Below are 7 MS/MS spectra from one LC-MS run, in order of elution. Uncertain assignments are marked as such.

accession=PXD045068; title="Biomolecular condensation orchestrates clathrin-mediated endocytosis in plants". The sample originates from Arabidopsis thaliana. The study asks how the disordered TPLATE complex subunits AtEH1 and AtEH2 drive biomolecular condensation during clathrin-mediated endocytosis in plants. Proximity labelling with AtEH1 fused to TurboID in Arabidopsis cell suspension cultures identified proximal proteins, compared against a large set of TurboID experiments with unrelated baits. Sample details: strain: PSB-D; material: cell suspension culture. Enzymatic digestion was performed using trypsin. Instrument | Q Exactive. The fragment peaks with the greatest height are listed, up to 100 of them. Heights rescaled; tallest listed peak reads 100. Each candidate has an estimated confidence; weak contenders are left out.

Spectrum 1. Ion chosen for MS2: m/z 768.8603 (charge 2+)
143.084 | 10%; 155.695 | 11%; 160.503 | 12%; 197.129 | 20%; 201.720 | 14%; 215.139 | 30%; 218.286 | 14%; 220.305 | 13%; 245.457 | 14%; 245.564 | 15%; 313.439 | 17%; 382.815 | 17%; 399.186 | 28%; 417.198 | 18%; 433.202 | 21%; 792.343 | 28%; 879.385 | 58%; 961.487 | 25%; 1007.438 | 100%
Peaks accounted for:
b2-18	197.129
b2	215.139
b4-18	399.186
b4	417.198
y4	433.202
y9	792.343
y10	879.385
y12	1007.438
Suggested sequence: LTSDLGASSSGGANN[Deamidated]GK
Match confidence: 70%
Alternatives: LTSDLGASSSGGAN[Deamidated]NGK, 15%
Observed mass: 1535.706 Da

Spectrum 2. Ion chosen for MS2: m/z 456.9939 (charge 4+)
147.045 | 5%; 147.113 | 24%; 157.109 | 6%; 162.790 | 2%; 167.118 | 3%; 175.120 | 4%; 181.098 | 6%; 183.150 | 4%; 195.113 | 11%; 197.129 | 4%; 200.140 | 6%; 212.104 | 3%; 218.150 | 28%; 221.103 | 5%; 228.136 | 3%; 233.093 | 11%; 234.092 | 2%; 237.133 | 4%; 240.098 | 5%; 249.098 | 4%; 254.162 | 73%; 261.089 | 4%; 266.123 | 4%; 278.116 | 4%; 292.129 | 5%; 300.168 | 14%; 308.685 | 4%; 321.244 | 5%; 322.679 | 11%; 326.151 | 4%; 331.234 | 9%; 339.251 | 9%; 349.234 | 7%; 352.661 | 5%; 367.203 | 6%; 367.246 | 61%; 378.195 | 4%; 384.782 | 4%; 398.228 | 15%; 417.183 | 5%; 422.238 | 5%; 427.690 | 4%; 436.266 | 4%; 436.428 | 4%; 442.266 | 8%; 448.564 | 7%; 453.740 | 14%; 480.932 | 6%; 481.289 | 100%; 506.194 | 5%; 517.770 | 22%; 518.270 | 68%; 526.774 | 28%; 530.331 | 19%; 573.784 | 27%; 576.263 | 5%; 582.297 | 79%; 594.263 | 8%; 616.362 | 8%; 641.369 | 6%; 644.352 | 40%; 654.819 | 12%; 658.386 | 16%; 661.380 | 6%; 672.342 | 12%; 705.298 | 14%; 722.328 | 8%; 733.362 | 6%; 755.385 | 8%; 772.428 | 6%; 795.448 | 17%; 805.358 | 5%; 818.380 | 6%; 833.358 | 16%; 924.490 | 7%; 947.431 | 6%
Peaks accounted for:
y1	147.113
b3-18(2+)	175.120
y2-18	200.140
y2	218.150
int LN	228.136
b2-17	237.133
b2	254.162
int HQ	266.123
int NY	278.116
int YQ	292.129
b5(2+)	322.679
y3	331.234
a3	339.251
b3-18	349.234
b3	367.246
b6-17(2+)	378.195
y7(2+)	398.228
y4-17	442.266
y11(3+)	448.564
y8-18(2+)	453.740
b4	481.289
y9-18(2+)	517.770
y9-17(2+)	518.270
y9(2+)	526.774
y5	530.331
y10-17(2+)	582.297
a5	616.362
b5	644.352
y6	658.386
y11(2+)	672.342
b6-17	755.385
y7	795.448
y8	924.490
Suggested sequence: RPLNYQQEHQAQIAK picked at isotope +1
Match confidence: 99%
Alternatives: none in contention
Mods: none; Formula: C79H126N26O24; Monoisotopic mass: 1822.9438 Da; Bonds covered: 12 of 14; Observed mass: 1823.946 Da (M+1 peak)

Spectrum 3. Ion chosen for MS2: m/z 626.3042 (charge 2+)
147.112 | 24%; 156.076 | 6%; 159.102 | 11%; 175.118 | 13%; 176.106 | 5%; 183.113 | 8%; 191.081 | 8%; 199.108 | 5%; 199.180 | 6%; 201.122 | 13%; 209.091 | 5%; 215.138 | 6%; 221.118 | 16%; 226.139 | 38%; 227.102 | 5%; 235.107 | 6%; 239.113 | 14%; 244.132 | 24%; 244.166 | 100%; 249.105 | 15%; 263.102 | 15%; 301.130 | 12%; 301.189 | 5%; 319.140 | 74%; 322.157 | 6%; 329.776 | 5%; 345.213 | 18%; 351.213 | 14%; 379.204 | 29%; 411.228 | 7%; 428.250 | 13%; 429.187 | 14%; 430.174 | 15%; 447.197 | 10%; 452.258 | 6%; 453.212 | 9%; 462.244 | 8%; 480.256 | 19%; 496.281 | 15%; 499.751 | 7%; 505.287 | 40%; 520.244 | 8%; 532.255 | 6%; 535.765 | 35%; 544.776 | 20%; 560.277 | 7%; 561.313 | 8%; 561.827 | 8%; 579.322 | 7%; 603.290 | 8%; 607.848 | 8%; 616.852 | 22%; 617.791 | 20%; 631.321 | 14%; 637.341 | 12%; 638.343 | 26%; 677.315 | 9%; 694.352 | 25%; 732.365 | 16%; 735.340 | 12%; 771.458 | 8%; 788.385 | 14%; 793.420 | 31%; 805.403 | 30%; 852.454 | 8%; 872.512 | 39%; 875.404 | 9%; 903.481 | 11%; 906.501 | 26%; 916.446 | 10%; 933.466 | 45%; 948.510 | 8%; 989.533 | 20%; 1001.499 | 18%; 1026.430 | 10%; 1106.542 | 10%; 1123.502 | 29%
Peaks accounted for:
b2-17	227.102
b2	244.132
y2-18	301.130
y2	319.140
y3-18	429.187
y3-17	430.174
y3	447.197
b4	520.244
b9(2+)	535.765
y4	560.277
prec-17(2+)	617.791
y5	631.321
y6	732.365
b7-17	788.385
b7	805.403
b8-17	916.446
b8	933.466
y9	1123.502
Suggested sequence: KDFETAIQHY
Match confidence: 99%
Alternatives: none in contention
Mods: none; Formula: C57H82N14O18; Monoisotopic mass: 1250.5932 Da; Bonds covered: 8 of 9; Observed mass: 1250.594 Da; Termini: one end was not made by the enzyme

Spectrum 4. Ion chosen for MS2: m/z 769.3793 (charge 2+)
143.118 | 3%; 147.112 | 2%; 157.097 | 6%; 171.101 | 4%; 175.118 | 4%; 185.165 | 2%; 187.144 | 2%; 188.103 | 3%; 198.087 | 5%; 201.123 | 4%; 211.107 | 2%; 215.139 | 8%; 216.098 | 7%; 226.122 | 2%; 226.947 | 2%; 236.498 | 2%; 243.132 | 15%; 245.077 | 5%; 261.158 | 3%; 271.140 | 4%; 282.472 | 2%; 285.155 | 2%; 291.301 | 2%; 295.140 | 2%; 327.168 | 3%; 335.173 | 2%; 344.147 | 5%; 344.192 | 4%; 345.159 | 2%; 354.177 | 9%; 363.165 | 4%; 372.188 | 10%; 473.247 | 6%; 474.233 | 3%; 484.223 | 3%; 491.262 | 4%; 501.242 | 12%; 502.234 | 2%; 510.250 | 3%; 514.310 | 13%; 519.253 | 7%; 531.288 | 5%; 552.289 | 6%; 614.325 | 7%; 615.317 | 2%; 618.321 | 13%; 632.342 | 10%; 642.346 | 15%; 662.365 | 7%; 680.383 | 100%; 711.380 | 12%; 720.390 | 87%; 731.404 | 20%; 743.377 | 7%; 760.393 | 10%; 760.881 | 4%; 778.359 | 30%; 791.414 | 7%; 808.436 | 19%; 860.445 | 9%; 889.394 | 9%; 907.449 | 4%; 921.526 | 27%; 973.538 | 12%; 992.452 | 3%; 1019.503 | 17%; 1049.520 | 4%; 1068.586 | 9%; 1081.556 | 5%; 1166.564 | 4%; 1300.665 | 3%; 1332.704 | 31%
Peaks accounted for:
y1	147.112
b2	157.097
int NT-28	188.103
int NT-18	198.087
int NT	216.098
int FL	261.158
b3	271.140
a4	344.192
b4-18	354.177
int NTF	363.165
b4	372.188
a5	491.262
b5-18	501.242
b5-17	502.234
y8(2+)	510.250
y4	514.310
b5	519.253
b6-18	614.325
b6-17	615.317
b6	632.342
y11-98(2+)	642.346
y6-98	680.383
prec-98(2+)	720.390
b7-17	743.377
b7	760.393
prec-17(2+)	760.881
y6	778.359
y7-98	808.436
y7-17	889.394
y8-98	921.526
y8	1019.503
y9-98	1068.586
y9	1166.564
Suggested sequence: GVNTFLQPS[Phospho]PNRK
Match confidence: 99%
Alternatives: none in contention
Mods: phosphorylation on S9; Formula: C64H105N20O22P; Monoisotopic mass: 1536.7450 Da; Bonds covered: 8 of 12; Observed mass: 1536.744 Da

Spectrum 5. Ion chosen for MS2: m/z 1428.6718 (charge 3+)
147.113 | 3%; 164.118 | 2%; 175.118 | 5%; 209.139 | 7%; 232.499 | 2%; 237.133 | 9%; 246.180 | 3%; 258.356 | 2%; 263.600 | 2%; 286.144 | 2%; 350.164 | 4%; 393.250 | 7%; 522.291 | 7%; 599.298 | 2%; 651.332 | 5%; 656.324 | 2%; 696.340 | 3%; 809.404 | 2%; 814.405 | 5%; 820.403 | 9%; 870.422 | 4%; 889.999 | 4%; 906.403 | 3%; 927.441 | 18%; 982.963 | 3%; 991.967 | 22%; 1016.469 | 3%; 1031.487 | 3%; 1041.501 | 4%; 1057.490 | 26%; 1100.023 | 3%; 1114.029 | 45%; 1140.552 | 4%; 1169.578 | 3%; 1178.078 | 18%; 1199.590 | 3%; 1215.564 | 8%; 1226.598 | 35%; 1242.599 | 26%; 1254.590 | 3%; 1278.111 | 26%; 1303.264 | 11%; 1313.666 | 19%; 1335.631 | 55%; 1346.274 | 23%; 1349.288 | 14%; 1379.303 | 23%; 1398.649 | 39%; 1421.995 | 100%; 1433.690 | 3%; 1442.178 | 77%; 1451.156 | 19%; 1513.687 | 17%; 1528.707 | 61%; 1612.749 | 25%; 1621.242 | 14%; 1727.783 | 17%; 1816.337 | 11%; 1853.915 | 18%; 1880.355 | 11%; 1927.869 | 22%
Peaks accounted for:
y1	147.113
a2	209.139
b2	237.133
y2	246.180
b3-18	350.164
y3	393.250
y4	522.291
y5	651.332
b6	696.340
y6	814.405
b19(2+)	1100.023
y9	1169.578
b20(2+)	1178.078
y10	1226.598
b21(2+)	1242.599
b22(2+)	1278.111
b23(2+)	1335.631
y35(3+)	1349.288
y12	1398.649
prec-18(3+)	1421.995
b25-18(2+)	1433.690
y13	1513.687
b27(2+)	1528.707
y14	1612.749
b29(2+)	1621.242
y15	1727.783
b32(2+)	1816.337
y17	1927.869
Suggested sequence: HVMTNLGEKLTDEEVEEMIREADVDGDGQINYEEFVK picked at isotope +2
Match confidence: 99%
Alternatives: none in contention
Mods: none; Formula: C182H285N47O68S2; Monoisotopic mass: 4280.9729 Da; Bonds covered: 18 of 36; Observed mass: 4282.994 Da (M+2 peak)

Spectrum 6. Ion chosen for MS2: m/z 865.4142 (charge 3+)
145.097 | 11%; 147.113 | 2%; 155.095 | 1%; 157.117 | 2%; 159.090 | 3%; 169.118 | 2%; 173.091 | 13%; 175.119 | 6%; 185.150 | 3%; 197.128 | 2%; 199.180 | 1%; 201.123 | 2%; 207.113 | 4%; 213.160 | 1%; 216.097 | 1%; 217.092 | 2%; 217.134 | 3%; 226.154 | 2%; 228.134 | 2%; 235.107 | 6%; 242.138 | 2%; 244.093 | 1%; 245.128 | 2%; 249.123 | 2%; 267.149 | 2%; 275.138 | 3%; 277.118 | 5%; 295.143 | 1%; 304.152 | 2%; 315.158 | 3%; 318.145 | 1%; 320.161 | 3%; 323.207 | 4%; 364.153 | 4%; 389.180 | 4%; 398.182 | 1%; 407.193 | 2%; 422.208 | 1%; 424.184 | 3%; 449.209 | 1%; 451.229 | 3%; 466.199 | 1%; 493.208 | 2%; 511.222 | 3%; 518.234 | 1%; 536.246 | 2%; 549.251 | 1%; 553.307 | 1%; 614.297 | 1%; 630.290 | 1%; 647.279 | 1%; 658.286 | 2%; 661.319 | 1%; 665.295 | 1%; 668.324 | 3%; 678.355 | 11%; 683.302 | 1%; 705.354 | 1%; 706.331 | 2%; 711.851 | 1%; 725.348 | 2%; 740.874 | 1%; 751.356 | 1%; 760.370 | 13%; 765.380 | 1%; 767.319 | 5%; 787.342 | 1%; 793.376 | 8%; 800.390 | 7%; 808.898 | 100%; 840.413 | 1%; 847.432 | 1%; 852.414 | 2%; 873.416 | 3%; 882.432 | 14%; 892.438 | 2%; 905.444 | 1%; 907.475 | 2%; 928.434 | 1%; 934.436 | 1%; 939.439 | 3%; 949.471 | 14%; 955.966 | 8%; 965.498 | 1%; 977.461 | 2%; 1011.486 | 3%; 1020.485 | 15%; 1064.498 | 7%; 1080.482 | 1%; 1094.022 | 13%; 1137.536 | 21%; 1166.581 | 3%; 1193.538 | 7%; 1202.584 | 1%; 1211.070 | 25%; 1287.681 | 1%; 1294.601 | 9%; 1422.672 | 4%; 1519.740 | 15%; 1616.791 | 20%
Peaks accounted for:
a2	145.097
b2	173.091
y1	175.119
int FS-28	207.113
int FP-28	217.134
int PK	226.154
int NL	228.134
int FS	235.107
int FP	245.128
int FE-28	249.123
int FF-28	267.149
int FE	277.118
int FF	295.143
b3	320.161
int PPK	323.207
b4-18	389.180
b4	407.193
int FEF	424.184
y3	451.229
b5-18	536.246
b6-18	665.295
int PPKTED	668.324
y5	678.355
b6	683.302
y12(2+)	711.851
y13(2+)	760.370
y6	793.376
y14-17(2+)	800.390
y14(2+)	808.898
y15(2+)	882.432
y8	949.471
y16(2+)	955.966
y17-18(2+)	1011.486
y17(2+)	1020.485
y9	1064.498
y18(2+)	1094.022
y19(2+)	1137.536
y10	1193.538
y20(2+)	1211.070
y12	1422.672
y13	1519.740
y14	1616.791
Suggested sequence: TAFSFEFFPPKTEDGVDNLFER picked at isotope +1
Match confidence: 99%
Alternatives: none in contention
Mods: none; Formula: C121H169N27O37; Monoisotopic mass: 2592.2173 Da; Bonds covered: 16 of 21; Observed mass: 2593.221 Da (M+1 peak)

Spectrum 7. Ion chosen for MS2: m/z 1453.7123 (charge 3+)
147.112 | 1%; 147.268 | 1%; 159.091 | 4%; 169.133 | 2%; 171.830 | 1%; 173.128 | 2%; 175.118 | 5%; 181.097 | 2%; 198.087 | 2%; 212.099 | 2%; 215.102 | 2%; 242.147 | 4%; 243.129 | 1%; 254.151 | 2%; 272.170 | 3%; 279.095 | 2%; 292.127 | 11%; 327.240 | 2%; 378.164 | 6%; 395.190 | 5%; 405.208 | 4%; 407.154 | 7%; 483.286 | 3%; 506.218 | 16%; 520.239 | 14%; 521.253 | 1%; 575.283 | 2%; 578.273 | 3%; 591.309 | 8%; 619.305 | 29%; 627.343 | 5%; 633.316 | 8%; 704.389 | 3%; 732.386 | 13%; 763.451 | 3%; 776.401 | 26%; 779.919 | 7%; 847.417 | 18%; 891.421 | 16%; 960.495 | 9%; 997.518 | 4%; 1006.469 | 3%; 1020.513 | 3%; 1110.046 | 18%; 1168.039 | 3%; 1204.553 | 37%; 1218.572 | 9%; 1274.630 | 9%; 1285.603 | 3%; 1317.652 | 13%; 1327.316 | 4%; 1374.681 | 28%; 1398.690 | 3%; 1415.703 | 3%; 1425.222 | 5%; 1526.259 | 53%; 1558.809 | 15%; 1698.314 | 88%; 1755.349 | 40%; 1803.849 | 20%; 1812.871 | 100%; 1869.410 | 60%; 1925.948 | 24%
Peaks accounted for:
y1	175.118
b2	215.102
int QL	242.147
int DY	279.095
int YQ	292.127
b3	378.164
int YQL	405.208
int DYQ	407.154
b4	506.218
int DYQL	520.239
a5	591.309
b5	619.305
a6	704.389
b6	732.386
y7	776.401
y14(2+)	779.919
b7	847.417
y8	891.421
b8	960.495
y9	1006.469
y21(2+)	1110.046
y11	1204.553
y24(2+)	1274.630
y12	1317.652
y26(2+)	1374.681
y27-17(2+)	1415.703
y29(2+)	1526.259
y14	1558.809
y33(2+)	1755.349
y34-18(2+)	1803.849
y34(2+)	1812.871
y35(2+)	1869.410
y36(2+)	1925.948
Suggested sequence: VDYQLIDITEDGFVSLLTDSGGTKDDLKLPTDDGLTAQMR picked at isotope +3
Match confidence: 90%
Alternatives: none in contention
Mods: none; Formula: C188H303N47O69S; Monoisotopic mass: 4355.1366 Da; Bonds covered: 18 of 39; Observed mass: 4358.115 Da (M+3 peak)